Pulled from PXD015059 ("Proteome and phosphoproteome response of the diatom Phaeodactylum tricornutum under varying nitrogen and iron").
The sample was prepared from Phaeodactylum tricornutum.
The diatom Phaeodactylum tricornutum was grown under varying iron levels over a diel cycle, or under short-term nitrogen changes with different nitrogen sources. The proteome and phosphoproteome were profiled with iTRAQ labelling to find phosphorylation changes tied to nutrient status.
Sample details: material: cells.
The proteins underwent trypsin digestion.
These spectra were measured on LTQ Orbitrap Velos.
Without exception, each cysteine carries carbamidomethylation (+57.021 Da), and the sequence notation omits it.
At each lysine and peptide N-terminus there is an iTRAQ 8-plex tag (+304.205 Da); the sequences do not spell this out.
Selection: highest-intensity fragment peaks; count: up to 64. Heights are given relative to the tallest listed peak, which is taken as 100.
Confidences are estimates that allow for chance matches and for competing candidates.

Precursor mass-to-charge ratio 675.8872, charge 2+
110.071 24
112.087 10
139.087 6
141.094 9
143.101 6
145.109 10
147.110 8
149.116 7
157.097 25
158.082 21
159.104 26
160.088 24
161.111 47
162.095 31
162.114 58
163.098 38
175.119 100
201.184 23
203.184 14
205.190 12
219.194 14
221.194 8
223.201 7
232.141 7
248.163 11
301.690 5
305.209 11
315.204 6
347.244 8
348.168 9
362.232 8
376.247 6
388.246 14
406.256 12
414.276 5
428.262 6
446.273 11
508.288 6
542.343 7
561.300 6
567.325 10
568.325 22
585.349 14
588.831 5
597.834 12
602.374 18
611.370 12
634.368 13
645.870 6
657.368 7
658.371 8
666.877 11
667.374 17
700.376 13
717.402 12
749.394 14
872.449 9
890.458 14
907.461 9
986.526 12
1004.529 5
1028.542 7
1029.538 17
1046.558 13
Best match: TLDDSAIRR
Confidence: high
Lower-ranked matches: none
Molecular formula: C49[13C]7H99N18[15N]O19
Monoisotopic mass: 1349.7570 Da
Precursor mass error: +2.1 ppm
Cleavages seen: 5 of 8
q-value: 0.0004
Observed mass: 1349.760 Da
Marked peaks:
175.119  y1
602.374  y5
667.374  precursor-NH3 2+
585.349  y5-NH3
749.394  b4
634.368  b3
700.376  y6-NH3
717.402  y6
406.256  b1
666.877  precursor-H2O 2+
112.087  Imm-R-NH3
907.461  b6
428.262  int(SAIR)
301.690  y5 2+
588.831  b8 2+